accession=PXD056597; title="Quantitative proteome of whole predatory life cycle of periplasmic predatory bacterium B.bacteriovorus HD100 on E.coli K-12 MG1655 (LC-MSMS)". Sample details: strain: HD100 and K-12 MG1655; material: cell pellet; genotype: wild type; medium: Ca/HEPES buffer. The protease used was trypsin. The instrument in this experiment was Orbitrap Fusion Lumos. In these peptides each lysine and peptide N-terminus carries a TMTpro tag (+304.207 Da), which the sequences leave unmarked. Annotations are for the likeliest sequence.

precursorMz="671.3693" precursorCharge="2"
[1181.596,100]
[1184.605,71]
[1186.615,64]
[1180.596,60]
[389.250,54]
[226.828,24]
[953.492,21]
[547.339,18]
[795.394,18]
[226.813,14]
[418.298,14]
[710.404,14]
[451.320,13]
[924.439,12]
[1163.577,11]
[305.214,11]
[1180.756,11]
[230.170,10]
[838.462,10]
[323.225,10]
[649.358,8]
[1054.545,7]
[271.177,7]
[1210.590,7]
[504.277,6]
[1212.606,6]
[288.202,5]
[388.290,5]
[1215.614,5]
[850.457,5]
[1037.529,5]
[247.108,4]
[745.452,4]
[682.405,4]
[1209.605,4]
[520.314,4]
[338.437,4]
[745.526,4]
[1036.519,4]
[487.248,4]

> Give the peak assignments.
{"288.20": "y2", "389.25": "y3", "504.28": "y4", "795.39": "y6", "924.44": "y7", "418.30": "b1", "547.34": "b2", "710.40": "b3", "838.46": "b4", "953.49": "b5", "1054.55": "b6", "271.18": "y2-17", "487.25": "y4-17", "1036.52": "b6-18", "682.41": "a3", "305.21": "whole tag", "1037.53": "b6-18+i"}

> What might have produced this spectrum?
* LEYQDTLR, probability 0.99

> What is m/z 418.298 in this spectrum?
The peak at m/z 418.298 is the ion b1, which here means the first residue (L), charge 1+.

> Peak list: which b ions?
b1, b2, b3, b4, b5 and b6.